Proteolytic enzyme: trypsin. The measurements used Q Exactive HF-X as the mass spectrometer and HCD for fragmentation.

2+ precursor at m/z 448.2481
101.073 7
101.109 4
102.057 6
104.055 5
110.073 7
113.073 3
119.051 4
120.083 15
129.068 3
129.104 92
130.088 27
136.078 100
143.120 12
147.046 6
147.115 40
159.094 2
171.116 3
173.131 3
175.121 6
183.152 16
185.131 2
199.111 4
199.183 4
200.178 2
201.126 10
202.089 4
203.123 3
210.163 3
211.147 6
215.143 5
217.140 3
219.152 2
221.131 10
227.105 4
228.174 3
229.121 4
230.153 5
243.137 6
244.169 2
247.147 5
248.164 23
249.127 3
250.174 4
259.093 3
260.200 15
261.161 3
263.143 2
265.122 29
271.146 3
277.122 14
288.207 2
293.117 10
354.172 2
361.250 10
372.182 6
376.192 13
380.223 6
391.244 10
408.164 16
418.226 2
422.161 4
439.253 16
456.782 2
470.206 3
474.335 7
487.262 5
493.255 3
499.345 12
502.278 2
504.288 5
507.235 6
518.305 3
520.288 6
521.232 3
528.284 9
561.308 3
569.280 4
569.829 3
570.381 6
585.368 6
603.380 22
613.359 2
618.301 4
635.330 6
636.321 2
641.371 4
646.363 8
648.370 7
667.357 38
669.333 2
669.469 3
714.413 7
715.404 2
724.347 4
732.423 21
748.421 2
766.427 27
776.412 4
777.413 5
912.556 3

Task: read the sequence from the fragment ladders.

In neutral form, the 2+ precursor at m/z 448.2481 has a mass of 894.482 Da.

y series (read from the C-terminus; start 19.018, water plus a proton):
y1 147.115: +128.097 = K
y2 248.164: +101.049 = T
y3 361.250: +113.086 = L/I
y4 474.335: +113.085 = L/I
y5 603.380: +129.045 = E
y6 732.423: +129.043 = E
From the last y ion to the intact peptide (MH+): 163.07 = Y

With a proton (1.007) as the starting point, the b ladder from the N-terminus reads:
b2 293.117: +292.110 = possibly E + Y
b3 422.161: +129.044 = E

The matched peptide reads YEELLTK and has a calculated mass of 894.470 Da. The mass differences alone cannot distinguish L from I.

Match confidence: 99%
Assignments:
| m/z | ion |
|---|---|
| 101.11 | immonium K |
| 102.06 | immonium E |
| 129.10 | y1-H2O |
| 130.09 | y1-NH3 |
| 136.08 | immonium Y |
| 147.12 | y1 |
| 230.15 | y2-H2O |
| 248.16 | y2 |
| 265.12 | a2 |
| 293.12 | b2 |
| 354.17 | int EEL-H2O |
| 361.25 | y3 |
| 372.18 | int EEL |
| 422.16 | b3 |
| 474.34 | y4 |
| 585.37 | y5-H2O |
| 603.38 | y5 |
| 714.41 | y6-H2O |
| 715.40 | y6-NH3 |
| 732.42 | y6 |
Likely co-fragmented peptide: KVFEMIK [z=2] - b2 228.17, y2 260.20, y3 391.24, b4 504.29, y4 520.29, b5 635.33, y5 667.36, b6 748.42, y6 766.43